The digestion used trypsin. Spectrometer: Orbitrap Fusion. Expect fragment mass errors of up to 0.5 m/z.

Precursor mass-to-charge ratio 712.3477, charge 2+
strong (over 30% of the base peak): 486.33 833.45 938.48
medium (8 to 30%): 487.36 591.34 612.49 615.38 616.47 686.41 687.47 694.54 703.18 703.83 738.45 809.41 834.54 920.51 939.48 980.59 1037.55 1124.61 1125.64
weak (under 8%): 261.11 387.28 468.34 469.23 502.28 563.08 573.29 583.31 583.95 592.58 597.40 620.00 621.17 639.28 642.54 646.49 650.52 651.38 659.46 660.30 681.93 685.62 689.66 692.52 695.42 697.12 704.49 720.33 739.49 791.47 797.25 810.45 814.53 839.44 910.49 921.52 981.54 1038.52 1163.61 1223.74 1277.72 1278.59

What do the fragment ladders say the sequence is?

The precursor ion (m/z 712.3477, charge 2+) has a neutral mass of 1422.681 Da.

y series from the C-terminal end, starting value H2O + H+ (19.018):
y2 261.11: +242.09 = perhaps E + L/I, or K/Q + N (order unknown)
y4 486.33: +225.22 = perhaps K/Q + P (order unknown)
y5 615.38: +129.05 = E
y6 686.41: +71.03 = A
y7 833.45: +147.04 = F
y8 980.59: +147.14 = F
y9 1037.55: +56.96 = G
y10 1124.61: +87.06 = S
y11 1223.74: +99.13 = V
Remaining mass between the last y ion and MH+: 199.95 = perhaps A + E, or L/I + S, or T + V (order unknown)

The b series goes from the N-terminus, and its starting value is a proton (1.007):
b 387.28: +386.27 = a gap of unknown composition
b 591.34: +204.06 = perhaps F + G, or G + M(+15.99) (order unknown)
b 738.45: +147.11 = F
b 809.41: +70.96 = A
b 938.48: +129.07 = E
b 1163.61: +225.13 = perhaps K/Q + P (order unknown)
b 1277.72: +114.11 = N
MH+ - H2O - last b ion: 127.96 = K/Q

From these steps alone: [199.95 Da]VSGFFAE[225.13 Da]N(K/Q).

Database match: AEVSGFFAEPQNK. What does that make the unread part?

199.95 Da is AE, whose residues add up to 200.080.
225.13 Da is PQ, whose residues add up to 225.111.
Total: 1422.678 Da calculated, 1422.681 Da from the precursor.

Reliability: 99%
Peaks accounted for:
* 261.11 = y2
* 486.33 = y4
* 615.38 = y5
* 686.41 = y6
* 833.45 = y7
* 980.59 = y8
* 1037.55 = y9
* 1124.61 = y10
* 1223.74 = y11
* 612.49 = y11(2+)
* 387.28 = b4
* 591.34 = b6
* 738.45 = b7
* 809.41 = b8
* 938.48 = b9
* 1163.61 = b11
* 1277.72 = b12
* 468.34 = y4-18
* 469.23 = y4-17
* 597.40 = y5-18
* 573.29 = b6-18
* 720.33 = b7-18
* 791.47 = b8-18
* 920.51 = b9-18
* 910.49 = a9
* 703.18 = precursor-18(2+)
* 487.36 = y4 13C
* 616.47 = y5 13C
* 687.47 = y6 13C
* 739.49 = b7 13C
* 810.45 = b8 13C
* 834.54 = y7 13C
* 921.52 = b9-18 13C
* 939.48 = b9 13C
* 981.54 = y8 13C
* 1038.52 = y9 13C
* 1125.64 = y10 13C
* 1278.59 = b12 13C